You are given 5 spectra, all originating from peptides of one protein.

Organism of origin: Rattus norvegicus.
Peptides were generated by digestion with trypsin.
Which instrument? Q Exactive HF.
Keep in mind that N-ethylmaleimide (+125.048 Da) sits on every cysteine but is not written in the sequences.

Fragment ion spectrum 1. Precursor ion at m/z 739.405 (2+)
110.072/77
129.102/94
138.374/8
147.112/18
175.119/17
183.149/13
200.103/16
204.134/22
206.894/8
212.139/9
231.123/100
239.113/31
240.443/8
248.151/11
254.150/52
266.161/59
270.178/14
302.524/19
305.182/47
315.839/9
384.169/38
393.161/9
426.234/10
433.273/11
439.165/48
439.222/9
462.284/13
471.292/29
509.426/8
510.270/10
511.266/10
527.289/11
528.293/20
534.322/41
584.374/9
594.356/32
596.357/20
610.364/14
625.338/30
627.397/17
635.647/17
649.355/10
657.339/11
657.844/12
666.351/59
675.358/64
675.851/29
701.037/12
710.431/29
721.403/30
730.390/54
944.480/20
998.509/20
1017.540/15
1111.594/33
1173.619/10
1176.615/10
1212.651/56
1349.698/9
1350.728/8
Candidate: KHTLSYVDTKTGK [99%]
Peak assignments:
147.112  y1+
204.134  y2+
305.182  y3+
433.273  y4+
534.322  y5+
649.355  y6+
998.509  y9+
1111.594  y10+
1212.651  y11+
1349.698  y12+
675.358  y12++
266.161  b2+
730.390  b6+
944.480  b8+
1173.619  b10+
666.351  b12++
129.102  y1-H2O+
248.151  b2-H2O+
462.284  b4-H2O+
657.339  b12-H2O++
657.844  b12-NH3++
239.113  internal HT
110.072  H immonium

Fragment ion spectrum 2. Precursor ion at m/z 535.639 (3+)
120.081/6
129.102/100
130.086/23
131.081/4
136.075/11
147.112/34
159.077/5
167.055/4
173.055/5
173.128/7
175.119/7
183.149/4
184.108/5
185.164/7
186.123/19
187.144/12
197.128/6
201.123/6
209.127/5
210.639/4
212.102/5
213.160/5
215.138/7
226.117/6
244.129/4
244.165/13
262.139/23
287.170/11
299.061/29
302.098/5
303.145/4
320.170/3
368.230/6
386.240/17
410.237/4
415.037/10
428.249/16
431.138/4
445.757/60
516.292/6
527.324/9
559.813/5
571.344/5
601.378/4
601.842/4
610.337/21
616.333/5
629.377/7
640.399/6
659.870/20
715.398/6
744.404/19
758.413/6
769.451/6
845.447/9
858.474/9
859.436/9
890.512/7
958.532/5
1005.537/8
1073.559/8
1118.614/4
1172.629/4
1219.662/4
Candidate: TGKVTLDYRPVIDK [99%]
Peak assignments:
147.112  y1+
262.139  y2+
571.344  y5+
890.512  y7+
445.757  y7++
1005.537  y8+
1118.614  y9+
559.813  y9++
1219.662  y10+
610.337  y10++
659.870  y11++
159.077  b2+
287.170  b3+
386.240  b4+
715.398  b7+
129.102  y1-H2O+
130.086  y1-NH3+
244.129  y2-H2O+
368.230  b4-H2O+
131.081  a2+
516.292  internal YRPV
136.075  Y immonium

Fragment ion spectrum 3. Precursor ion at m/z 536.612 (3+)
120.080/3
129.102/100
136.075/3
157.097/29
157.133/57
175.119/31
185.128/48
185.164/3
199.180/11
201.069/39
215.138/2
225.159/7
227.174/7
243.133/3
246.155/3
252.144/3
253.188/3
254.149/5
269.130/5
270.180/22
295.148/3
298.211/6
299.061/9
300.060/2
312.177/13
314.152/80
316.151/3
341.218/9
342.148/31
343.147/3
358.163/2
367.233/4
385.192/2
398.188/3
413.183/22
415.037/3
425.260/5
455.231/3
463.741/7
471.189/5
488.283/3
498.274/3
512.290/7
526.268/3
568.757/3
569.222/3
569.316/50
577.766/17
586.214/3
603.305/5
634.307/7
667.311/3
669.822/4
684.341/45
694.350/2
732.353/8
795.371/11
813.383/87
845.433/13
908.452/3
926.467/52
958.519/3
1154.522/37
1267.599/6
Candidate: GVIALCIEDGSIHR [99%]
Peak assignments:
175.119  y1+
312.177  y2+
425.260  y3+
512.290  y4+
569.316  y5+
684.341  y6+
813.383  y7+
926.467  y8+
463.741  y8++
1154.522  y9+
577.766  y9++
1267.599  y10+
634.307  y10++
669.822  y11++
157.097  b2+
270.180  b3+
341.218  b4+
295.148  y2-NH3+
667.311  y6-NH3+
795.371  y7-H2O+
398.188  y7-H2O++
908.452  y8-H2O+
568.757  y9-H2O++
129.102  a2+
157.133  internal IA-CO
185.128  internal IA
215.138  internal IE-CO
243.133  internal IE
298.211  internal IAL
314.152  internal LC-CO
342.148  internal LC
358.163  internal IED
413.183  internal ALC
455.231  internal LCI
471.189  internal CIE
526.268  internal IALC
586.214  internal CIED

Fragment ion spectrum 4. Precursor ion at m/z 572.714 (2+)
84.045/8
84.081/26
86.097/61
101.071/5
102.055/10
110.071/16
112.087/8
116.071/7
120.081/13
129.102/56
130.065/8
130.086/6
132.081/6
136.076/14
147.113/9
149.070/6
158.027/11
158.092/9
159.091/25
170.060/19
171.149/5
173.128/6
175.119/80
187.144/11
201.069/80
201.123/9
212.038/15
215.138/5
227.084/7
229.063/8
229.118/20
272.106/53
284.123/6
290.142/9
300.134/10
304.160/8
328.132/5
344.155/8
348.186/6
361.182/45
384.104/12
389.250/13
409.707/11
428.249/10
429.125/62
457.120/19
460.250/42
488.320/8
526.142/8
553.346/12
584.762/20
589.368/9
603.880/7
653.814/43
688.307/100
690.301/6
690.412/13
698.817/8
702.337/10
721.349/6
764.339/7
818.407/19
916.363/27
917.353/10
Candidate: CCCVADR [99%]
Peak assignments:
175.119  y1+
290.142  y2+
361.182  y3+
460.250  y4+
688.307  y5+
916.363  y6+
457.120  b2+
158.092  y1-NH3+
344.155  y3-NH3+
201.069  a1+
429.125  a2+
112.087  R-NH3 immonium

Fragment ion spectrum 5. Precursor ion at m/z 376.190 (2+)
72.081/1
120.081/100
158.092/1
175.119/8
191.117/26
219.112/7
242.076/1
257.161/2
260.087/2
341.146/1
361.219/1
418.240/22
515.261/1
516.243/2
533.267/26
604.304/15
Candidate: FADGSVR [99%]
Peak assignments:
175.119  y1+
361.219  y3+
418.240  y4+
533.267  y5+
604.304  y6+
219.112  b2+
158.092  y1-NH3+
257.161  y2-NH3+
515.261  y5-H2O+
516.243  y5-NH3+
191.117  a2+
242.076  internal DGS-H2O
260.087  internal DGS
72.081  V immonium
120.081  F immonium

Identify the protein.
Succinate dehydrogenase [ubiquinone] flavoprotein subunit, mitochondrial (Sdha, Q920L2).

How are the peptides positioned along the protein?
CCCVADR (181-187), GVIALCIEDGSIHR (225-238), FADGSVR (493-499), KHTLSYVDTKTGK (616-628), TGKVTLDYRPVIDK (626-639).

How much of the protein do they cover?
Covered: 52 of 656 residues = 8%.